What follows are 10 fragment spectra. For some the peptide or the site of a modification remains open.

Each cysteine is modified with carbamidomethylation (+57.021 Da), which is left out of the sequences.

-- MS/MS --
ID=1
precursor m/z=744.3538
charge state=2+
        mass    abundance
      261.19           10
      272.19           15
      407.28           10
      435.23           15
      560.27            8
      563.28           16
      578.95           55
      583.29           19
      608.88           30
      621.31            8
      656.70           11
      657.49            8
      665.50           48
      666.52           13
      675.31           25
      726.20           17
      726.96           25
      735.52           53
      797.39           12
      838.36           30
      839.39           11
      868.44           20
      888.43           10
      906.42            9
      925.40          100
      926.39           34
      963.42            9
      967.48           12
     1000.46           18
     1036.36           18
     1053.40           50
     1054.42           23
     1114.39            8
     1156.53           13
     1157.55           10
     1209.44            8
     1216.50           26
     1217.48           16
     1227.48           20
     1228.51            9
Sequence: SALYQSYDDAINK (0.99)
Peak annotations: y2 (261.19) | y5 (560.27) | y6 (675.31) | y7 (838.36) | y8 (925.40) | y9 (1053.40) | y10 (1216.50) | y10(2+) (608.88) | y11(2+) (665.50) | b3 (272.19) | b4 (435.23) | b5 (563.28) | b10 (1114.39) | b11 (1227.48) | y9-NH3 (1036.36) | b11-H2O (1209.44) | a4 (407.28) | parent-H2O(2+) (735.52) | y7+i (839.39) | y8+i (926.39) | y9+i (1054.42) | y10+i (1217.48) | b11+i (1228.51)

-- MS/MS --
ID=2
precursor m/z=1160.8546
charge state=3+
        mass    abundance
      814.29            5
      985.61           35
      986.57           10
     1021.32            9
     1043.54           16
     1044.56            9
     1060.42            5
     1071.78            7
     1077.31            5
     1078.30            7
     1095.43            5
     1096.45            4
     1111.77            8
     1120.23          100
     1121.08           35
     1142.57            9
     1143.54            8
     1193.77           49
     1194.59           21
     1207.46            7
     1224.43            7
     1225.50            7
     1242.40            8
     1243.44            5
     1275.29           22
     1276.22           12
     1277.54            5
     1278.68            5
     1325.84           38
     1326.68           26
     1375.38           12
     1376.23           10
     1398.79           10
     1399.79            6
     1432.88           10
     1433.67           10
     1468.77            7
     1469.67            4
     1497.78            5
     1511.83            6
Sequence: DNGDGSADVTYFPTAPGEYAVHILCNEDDIPK (0.90)
Peak annotations: y17(2+) (985.61) | y19(2+) (1071.78) | y20(2+) (1120.23) | y21(2+) (1193.77) | y22(2+) (1275.29) | y23(2+) (1325.84) | y24(2+) (1375.38) | y25(2+) (1432.88) | b11 (1095.43) | b12 (1242.40) | b9-NH3 (814.29) | b11-H2O (1077.31) | b11-NH3 (1078.30) | b12-H2O (1224.43) | b12-NH3 (1225.50) | y18(2+) or y28-H2O(3+) (1021.32) | b12+i (1243.44)

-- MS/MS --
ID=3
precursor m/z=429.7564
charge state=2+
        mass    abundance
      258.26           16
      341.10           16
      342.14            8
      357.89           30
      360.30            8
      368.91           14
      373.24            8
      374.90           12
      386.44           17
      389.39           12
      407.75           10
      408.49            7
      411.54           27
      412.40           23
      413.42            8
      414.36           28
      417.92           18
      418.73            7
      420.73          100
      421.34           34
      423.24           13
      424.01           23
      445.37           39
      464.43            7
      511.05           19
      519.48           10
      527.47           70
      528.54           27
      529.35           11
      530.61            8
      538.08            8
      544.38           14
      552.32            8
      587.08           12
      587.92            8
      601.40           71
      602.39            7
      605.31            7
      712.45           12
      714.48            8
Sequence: SGLGVGLQK (0.99)
Peak annotations: y4 (445.37) | y5 (544.38) | y6 (601.40) | y7 (714.48) | y7(2+) (357.89) | y8(2+) (386.44) | b3 (258.26) | b5 (414.36) | b8 (712.45) | parent-H2O(2+) (420.73) | y6+i (602.39)

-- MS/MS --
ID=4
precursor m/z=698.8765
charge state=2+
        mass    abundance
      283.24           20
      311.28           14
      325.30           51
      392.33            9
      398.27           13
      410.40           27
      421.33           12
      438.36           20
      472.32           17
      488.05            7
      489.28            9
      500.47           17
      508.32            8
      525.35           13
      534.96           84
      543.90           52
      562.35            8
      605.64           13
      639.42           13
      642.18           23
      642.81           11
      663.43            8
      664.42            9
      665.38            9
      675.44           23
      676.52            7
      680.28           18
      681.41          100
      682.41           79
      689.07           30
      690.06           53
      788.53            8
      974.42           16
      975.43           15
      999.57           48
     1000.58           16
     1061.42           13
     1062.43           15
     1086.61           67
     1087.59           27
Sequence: FYSPNILAVASSK (0.99)
Peak annotations: y4 (392.33) | y6 (562.35) | y7 (675.44) | y8 (788.53) | y10 (999.57) | y10(2+) (500.47) | y11 (1086.61) | y11(2+) (543.90) | b2 (311.28) | b3 (398.27) | y11-H2O(2+) (534.96) | a2 (283.24) | parent-H2O(2+) (690.06) | y7+i (676.52) | y10+i (1000.58) | y11+i (1087.59)

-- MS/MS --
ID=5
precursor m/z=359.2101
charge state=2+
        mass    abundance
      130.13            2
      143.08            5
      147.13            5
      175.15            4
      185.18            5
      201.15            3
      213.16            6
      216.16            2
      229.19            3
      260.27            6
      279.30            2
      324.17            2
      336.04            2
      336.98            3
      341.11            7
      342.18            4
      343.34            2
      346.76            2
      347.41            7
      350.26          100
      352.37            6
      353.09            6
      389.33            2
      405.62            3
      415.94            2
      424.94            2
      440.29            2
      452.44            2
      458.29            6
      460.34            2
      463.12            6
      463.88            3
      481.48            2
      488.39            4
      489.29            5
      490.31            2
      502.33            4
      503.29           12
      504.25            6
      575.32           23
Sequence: AASLDIK (0.80); AAISDIK (0.20)
More than one sequence is compatible with the scan.
Peak annotations (best match): y1 (147.13) | y2 (260.27) | y4 (488.39) | y5 (575.32) | b2 (143.08) | b5 (458.29) | y1-NH3 (130.13) | b5-H2O (440.29) | parent-H2O(2+) (350.26)

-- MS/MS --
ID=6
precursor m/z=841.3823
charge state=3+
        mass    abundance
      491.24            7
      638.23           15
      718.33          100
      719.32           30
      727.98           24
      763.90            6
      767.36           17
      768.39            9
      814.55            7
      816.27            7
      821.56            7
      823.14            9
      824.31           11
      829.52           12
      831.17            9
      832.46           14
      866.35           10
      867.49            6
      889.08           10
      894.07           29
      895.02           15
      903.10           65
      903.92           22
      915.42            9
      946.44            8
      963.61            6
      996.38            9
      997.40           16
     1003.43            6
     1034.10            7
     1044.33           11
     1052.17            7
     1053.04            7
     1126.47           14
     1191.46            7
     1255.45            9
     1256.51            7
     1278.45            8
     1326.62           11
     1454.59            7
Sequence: ENGVHNVFVTFDGCDIPDSPFR (0.90)
Peak annotations: y6 (718.33) | y7 (831.17) | y8 (946.44) | y11 (1278.45) | y13(2+) (763.90) | b9 (996.38) | b16(2+) (903.10) | b16-H2O(2+) (894.07) | y6+i (719.32)

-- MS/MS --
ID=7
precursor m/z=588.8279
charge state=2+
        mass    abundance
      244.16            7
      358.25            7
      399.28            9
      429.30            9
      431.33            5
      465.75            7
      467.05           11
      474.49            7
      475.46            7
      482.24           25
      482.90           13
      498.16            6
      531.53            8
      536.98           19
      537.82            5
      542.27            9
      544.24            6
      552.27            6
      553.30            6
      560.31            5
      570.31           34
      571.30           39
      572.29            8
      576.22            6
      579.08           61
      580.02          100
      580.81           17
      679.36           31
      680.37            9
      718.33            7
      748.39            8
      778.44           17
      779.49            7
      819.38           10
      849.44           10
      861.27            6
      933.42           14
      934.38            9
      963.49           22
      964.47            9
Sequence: NVNAVHIANPK (0.99)
Peak annotations: y2 (244.16) | y3 (358.25) | y4 (429.30) | y5 (542.27) | y6 (679.36) | y7 (778.44) | y8 (849.44) | y9 (963.49) | y9(2+) (482.24) | b4 (399.28) | b5 (498.16) | b7 (748.39) | b8 (819.38) | b9 (933.42) | parent-H2O(2+) (580.02) | y6+i (680.37) | y7+i (779.49) | b9+i (934.38) | y9+i (964.47)

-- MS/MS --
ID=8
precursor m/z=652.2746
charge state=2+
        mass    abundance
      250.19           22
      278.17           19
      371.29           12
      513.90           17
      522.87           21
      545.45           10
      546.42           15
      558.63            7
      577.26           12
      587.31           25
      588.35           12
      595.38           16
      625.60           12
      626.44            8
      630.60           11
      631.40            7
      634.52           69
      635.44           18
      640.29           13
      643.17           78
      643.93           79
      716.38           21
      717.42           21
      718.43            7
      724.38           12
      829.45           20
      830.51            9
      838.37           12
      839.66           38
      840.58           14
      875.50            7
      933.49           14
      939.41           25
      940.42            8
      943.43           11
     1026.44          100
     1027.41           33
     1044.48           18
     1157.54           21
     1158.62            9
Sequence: NYSTNFDADEK (0.99)
Peak annotations: y5 (577.26) | y6 (724.38) | y7 (838.37) | y8 (939.41) | y9 (1026.44) | y9(2+) (513.90) | y10(2+) (595.38) | b2 (278.17) | b10 (1157.54) | a2 (250.19) | parent-H2O(2+) (643.17) | y8+i (940.42) | y9+i (1027.41) | b10+i (1158.62)

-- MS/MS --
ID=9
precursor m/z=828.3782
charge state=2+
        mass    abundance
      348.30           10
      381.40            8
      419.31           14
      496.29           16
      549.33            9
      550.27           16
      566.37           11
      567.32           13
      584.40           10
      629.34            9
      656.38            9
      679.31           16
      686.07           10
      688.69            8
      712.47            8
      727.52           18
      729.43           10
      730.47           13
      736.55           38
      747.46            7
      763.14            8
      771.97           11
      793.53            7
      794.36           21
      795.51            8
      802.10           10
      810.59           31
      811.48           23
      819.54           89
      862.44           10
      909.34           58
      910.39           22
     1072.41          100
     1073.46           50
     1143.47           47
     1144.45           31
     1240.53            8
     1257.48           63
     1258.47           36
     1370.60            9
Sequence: IATLNAYDDEMANSK (0.90)
Peak annotations: y3 (348.30) | y4 (419.31) | y5 (550.27) | y6 (679.31) | y7 (794.36) | y8 (909.34) | y9 (1072.41) | y10 (1143.47) | y11 (1257.48) | y11(2+) (629.34) | y12 (1370.60) | y12(2+) (686.07) | y13(2+) (736.55) | y14(2+) (771.97) | b6 (584.40) | b7 (747.46) | b8 (862.44) | y11-NH3 (1240.53) | y13-H2O(2+) (727.52) | b4-H2O (381.40) | b5-NH3 (496.29) | b6-H2O (566.37) | b6-NH3 (567.32) | b7-H2O (729.43) | b7-NH3 (730.47) | parent-H2O(2+) (819.54) | y7+i (795.51) | y8+i (910.39) | y9+i (1073.46) | y10+i (1144.45) | y11+i (1258.47)

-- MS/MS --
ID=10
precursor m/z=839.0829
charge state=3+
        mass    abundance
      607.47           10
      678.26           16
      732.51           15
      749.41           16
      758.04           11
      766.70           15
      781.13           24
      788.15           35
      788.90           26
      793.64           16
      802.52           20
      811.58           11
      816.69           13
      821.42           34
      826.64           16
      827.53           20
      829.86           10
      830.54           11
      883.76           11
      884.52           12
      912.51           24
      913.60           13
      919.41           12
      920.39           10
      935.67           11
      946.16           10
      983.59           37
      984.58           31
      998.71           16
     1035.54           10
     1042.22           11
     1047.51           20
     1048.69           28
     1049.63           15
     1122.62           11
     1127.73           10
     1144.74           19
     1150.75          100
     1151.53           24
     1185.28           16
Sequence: SQGFEAEEDHVFGVAYAAALYLK (0.90)
Peak annotations: y5 (607.47) | y6 (678.26) | y7 (749.41) | y8 (912.51) | y9 (983.59) | y19(2+) (1048.69) | y21(2+) (1150.75) | b15(2+) (802.52) | b17(2+) (919.41) | b22(2+) (1185.28) | b16(2+) or y16(2+) (883.76) | y8+i (913.60)

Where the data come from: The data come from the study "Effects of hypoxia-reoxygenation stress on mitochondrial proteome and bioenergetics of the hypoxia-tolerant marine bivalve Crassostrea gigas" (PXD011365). The sample was taken from Magallana gigas. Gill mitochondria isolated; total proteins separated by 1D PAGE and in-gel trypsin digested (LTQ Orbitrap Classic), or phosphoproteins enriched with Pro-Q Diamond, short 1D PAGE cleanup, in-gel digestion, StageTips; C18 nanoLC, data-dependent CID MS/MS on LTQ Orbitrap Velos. Proteolytic enzyme: trypsin. MS2 resolution: low (0.5 m/z tolerance).